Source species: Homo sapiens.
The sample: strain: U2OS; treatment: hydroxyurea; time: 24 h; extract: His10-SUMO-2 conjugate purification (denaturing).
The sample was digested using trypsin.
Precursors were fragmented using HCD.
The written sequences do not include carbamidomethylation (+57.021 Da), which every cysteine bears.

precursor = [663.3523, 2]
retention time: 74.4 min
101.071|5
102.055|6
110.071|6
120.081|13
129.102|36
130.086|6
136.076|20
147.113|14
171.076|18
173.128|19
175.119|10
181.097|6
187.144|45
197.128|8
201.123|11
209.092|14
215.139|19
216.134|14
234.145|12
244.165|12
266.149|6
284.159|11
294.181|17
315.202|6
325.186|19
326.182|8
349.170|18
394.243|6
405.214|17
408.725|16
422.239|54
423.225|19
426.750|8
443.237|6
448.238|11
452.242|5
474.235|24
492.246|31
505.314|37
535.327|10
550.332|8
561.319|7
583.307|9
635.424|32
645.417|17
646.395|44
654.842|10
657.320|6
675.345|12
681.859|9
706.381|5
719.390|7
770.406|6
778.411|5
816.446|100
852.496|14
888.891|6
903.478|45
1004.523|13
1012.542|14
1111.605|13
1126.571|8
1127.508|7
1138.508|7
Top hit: [Gln->pyro-Glu]-QPLTSPSALVDSK
Confidence: secure
Mods: cyclisation to pyroglutamate on the N-terminus; Calculated mass: 1324.6874 Da; Mass error: +2.0 ppm; Explained intensity: 43%; Bond coverage: 10 of 12; Taxon: Homo sapiens
Ions assigned:
147.113 → y1+
234.145 → y2+
349.170 → y3+
448.238 → y4+
561.319 → y5+
719.390 → y7+
816.446 → y8+
408.725 → y8++
903.478 → y9+
452.242 → y9++
1004.523 → y10+
209.092 → b2+
423.225 → b4+
129.102 → y1-H2O+
130.086 → y1-NH3+
216.134 → y2-H2O+
443.237 → y9-H2O++
405.214 → b4-H2O+
492.246 → b5-H2O+
181.097 → a2+
294.181 → a3+
654.842 → p-NH3++
583.307 → internal-PLTSPS
101.071 → imm. Q